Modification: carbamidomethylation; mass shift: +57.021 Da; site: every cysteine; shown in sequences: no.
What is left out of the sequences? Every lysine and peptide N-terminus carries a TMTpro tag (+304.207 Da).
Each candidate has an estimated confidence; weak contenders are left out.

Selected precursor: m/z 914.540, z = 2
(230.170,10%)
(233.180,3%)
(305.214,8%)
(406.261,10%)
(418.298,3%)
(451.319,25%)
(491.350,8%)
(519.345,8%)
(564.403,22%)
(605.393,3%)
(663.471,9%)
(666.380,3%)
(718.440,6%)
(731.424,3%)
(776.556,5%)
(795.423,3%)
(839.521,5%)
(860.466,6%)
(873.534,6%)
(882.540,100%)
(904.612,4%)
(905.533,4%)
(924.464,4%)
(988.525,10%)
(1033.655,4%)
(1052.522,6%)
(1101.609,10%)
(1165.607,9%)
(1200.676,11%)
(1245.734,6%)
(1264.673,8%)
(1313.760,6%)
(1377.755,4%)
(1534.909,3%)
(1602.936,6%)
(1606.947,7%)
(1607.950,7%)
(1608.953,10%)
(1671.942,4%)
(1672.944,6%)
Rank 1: TIM[+15.9949]EEQLVLK
Conf.: very strong
Other contenders: none close
Chemical formula: C69[13C]14H144N14[15N]4O24S; Explained intensity: 79%; Protein: Complex I assembly factor ACAD9, mitochondrial (ACAD9, Q9H845); Position in protein: 522-531; Precursor neutral mass: 1827.065 Da; Order taken from the database: none
Identified fragments:
  882.540 prec-CH4SO²⁺
  451.319 y1
  564.403 y2
  1200.676 b8-CH4SO
  406.261 b1
  1101.609 b7-CH4SO
  988.525 b6-CH4SO
  1165.607 b7
  663.471 y3
  305.214 cleaved tag
  519.345 b2
  1264.673 b8
  491.350 a2
  1052.522 b6
  860.466 b5-CH4SO
  1313.760 b9-CH4SO
  1245.734 y8-CH4SO
  776.556 y4
  924.464 b5
  1377.755 b9
  904.612 y5
  1033.655 y6
  905.533 prec-H2O²⁺
  666.380 b3
  731.424 b4-CH4SO
  795.423 b4

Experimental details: Source organism: Homo sapiens. The study asks how threonine and the tRNA t6A-modifying enzyme YRDC support elevated translation in glioblastoma stem cells. Proteomes of patient-derived glioblastoma stem cells grown in control or threonine-altered medium were compared using multiplexed TMTpro labelling. Experimental condition: strain: GSC456; material: glioblastoma stem cells; health: glioblastoma; fraction: 04. Enzymatic digestion was performed using trypsin. Data were collected with HCD fragmentation on Orbitrap Fusion Lumos.